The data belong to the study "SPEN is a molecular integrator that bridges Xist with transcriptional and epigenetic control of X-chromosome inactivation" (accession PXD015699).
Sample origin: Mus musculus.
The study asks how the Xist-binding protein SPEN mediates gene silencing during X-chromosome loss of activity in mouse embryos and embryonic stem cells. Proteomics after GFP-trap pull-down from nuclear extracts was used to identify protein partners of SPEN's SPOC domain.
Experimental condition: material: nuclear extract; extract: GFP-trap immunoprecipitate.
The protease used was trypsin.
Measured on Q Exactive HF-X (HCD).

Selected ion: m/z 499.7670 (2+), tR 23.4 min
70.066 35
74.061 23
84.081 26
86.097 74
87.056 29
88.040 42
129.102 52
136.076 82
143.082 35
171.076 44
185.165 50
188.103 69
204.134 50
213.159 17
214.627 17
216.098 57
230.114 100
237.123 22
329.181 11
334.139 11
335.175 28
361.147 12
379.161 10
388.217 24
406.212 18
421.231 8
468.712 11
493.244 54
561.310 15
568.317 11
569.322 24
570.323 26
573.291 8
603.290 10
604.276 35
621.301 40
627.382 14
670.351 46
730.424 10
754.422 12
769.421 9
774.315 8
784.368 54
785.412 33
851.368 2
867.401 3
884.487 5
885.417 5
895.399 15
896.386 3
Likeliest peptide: TQVPGGAPGSK
Match confidence: 0.90
Formula: C42H71N13O15 | Precursor error: +0.2 ppm | Share of listed intensity explained: 24% | Bond coverage: 4 of 10 | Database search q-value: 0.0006 | Organism: Mus musculus | Neutral mass: 997.519 Da
Assignments:
70.066 35 immonium P
74.061 23 a1
84.081 26 immonium K-NH3
86.097 74 unknown
87.056 29 unknown
88.040 42 unknown
129.102 52 y1-H2O
136.076 82 unknown
143.082 35 unknown
171.076 44 unknown
185.165 50 unknown
188.103 69 unknown
204.134 50 unknown
213.159 17 unknown
214.627 17 unknown
216.098 57 unknown
230.114 100 b2
237.123 22 unknown
329.181 11 b3
334.139 11 unknown
335.175 28 unknown
361.147 12 unknown
379.161 10 unknown
388.217 24 y4
406.212 18 unknown
421.231 8 unknown
468.712 11 unknown
493.244 54 unknown
561.310 15 unknown
568.317 11 unknown
569.322 24 unknown
570.323 26 unknown
573.291 8 y7
603.290 10 unknown
604.276 35 unknown
621.301 40 unknown
627.382 14 unknown
670.351 46 y8
730.424 10 unknown
754.422 12 unknown
769.421 9 y9
774.315 8 unknown
784.368 54 unknown
785.412 33 unknown
851.368 2 unknown
867.401 3 unknown
884.487 5 unknown
885.417 5 unknown
895.399 15 unknown
896.386 3 unknown
Likely interfering peptide: NTYQSAMGK/2 at m/z 500.23, with y2 204.134, b2 216.098, y3 335.175, b3 379.161, y4 406.212, y5 493.244, y6 621.301, y7 784.368, y8 885.417